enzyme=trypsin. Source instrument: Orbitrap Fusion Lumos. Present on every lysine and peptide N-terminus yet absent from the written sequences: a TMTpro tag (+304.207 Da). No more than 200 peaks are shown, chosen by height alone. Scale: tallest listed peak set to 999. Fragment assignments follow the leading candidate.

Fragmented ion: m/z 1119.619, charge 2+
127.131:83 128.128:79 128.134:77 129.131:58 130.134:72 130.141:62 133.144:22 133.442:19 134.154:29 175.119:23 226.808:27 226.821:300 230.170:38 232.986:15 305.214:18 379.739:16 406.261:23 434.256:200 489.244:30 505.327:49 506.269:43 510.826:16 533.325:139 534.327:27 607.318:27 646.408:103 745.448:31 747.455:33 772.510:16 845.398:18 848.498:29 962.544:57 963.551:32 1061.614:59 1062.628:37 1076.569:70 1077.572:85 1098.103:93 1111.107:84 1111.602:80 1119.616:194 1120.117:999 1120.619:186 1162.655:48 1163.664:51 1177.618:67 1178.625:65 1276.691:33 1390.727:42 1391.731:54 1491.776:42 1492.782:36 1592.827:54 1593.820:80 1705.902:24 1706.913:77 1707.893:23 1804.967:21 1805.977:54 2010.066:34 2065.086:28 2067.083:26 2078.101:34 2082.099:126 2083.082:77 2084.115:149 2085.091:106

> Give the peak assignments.
175.119 y1 +R, 506.269 y4 +PYA, 607.318 y5 +T, 1076.569 y10, 1177.618 y11 +T, 1276.691 y12 +V, 1390.727 y13 +N, 1491.776 y14 +T, 1592.827 y15 +T, 1705.902 y16 +L, 1804.967 y17 +V, 434.256 b1 +E, 533.325 b2 +V, 646.408 b3 +L, 747.455 b4 +T, 848.498 b5 +T, 962.544 b6 +N, 1061.614 b7 +V, 1162.655 b8 +T, 489.244 y4-NH3, 406.261 a1, 505.327 a2, 1111.107 parent-NH3(2+), 1119.616 parent(2+), 305.214 intact tag, 127.131 tag reporter, 128.128 tag reporter, 128.134 tag reporter, 129.131 tag reporter, 130.134 tag reporter, 130.141 tag reporter, 133.144 tag reporter, 134.154 tag reporter, 534.327 b2 iso1, 963.551 b6 iso1, 1077.572 y10 iso1, 1111.602 parent-NH3(2+) iso1, 1163.664 b8 iso1, 1178.625 y11 iso1, 1391.731 y13 iso1, 1492.782 y14 iso1, 1593.820 y15 iso1

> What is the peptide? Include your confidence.
EVLTTNVTPTTGLTPYAR
Probability correct: 99%
Close rivals: none close

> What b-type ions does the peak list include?
b1, b2, b3, b4, b5, b6, b7 and b8.

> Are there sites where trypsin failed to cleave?
None were missed.